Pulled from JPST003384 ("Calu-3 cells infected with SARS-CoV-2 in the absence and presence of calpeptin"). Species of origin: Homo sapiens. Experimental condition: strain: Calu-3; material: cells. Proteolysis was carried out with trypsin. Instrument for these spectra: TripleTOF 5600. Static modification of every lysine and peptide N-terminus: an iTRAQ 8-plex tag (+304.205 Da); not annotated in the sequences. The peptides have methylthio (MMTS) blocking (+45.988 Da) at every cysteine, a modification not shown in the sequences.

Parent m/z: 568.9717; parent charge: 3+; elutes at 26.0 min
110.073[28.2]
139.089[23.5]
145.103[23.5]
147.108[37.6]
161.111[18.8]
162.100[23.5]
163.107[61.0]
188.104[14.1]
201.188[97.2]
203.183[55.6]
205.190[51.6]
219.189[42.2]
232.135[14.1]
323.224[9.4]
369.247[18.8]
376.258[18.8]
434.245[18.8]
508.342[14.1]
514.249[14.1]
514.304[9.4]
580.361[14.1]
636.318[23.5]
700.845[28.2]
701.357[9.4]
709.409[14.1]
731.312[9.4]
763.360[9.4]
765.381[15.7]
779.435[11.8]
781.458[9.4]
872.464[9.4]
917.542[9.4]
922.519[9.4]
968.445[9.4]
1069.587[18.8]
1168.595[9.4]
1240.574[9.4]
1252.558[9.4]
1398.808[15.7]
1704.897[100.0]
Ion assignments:
1704.90	parent
636.32	b3
1069.59	y6
580.36	y2
709.41	y3
Interpretation: ESDGFREEK (probable, 90%)
Formula: C59[13C]14H117N19[15N]2O25; Theoretical neutral mass: 1703.8940 Da; Precursor mass error: -0.4 ppm; Matched intensity: 18%; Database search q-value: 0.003; Order taken from the database: E1-D3, G4-R6, E8-K9